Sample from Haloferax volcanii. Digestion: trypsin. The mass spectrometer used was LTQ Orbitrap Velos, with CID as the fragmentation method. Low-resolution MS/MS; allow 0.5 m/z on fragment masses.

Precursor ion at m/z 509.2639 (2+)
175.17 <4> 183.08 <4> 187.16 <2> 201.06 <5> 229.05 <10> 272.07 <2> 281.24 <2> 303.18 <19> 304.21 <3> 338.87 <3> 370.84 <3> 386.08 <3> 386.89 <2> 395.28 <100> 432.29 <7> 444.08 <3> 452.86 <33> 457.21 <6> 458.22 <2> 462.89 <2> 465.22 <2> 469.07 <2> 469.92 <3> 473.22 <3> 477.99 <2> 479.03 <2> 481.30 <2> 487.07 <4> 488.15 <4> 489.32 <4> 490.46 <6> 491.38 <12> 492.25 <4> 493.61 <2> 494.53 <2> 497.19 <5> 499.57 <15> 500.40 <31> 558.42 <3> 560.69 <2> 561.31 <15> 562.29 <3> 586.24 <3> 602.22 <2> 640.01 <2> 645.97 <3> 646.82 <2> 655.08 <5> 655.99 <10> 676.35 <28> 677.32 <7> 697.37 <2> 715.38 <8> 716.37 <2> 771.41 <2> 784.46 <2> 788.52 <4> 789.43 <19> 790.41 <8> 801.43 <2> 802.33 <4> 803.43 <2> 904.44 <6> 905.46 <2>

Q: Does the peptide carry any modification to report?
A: Modifications to report: none.

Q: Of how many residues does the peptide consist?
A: Number of residues: 8.

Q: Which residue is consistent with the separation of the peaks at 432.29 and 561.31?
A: The observed gap, 129.02, agrees with the residue mass of glutamate (E), 129.04.

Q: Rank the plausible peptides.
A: LDLDEEKR (prob. 0.99)

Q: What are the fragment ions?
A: 175.17 y1; 201.06 a2; 229.05 b2; 281.24 y4^2; 303.18 y2; 395.28 y6^2; 432.29 y3; 452.86 y7^2; 457.21 b4; 458.22 b4 iso1; 500.40 precursor-H2O^2; 561.31 y4; 562.29 y4 iso1; 586.24 b5; 676.35 y5; 677.32 y5 iso1; 697.37 b6-H2O; 715.38 b6; 716.37 b6 iso1; 771.41 y6-H2O; 789.43 y6; 790.41 y6 iso1; 904.44 y7; 905.46 y7 iso1

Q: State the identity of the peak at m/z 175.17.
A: m/z 175.17 represents y1, namely the last residue (R), charge 1+.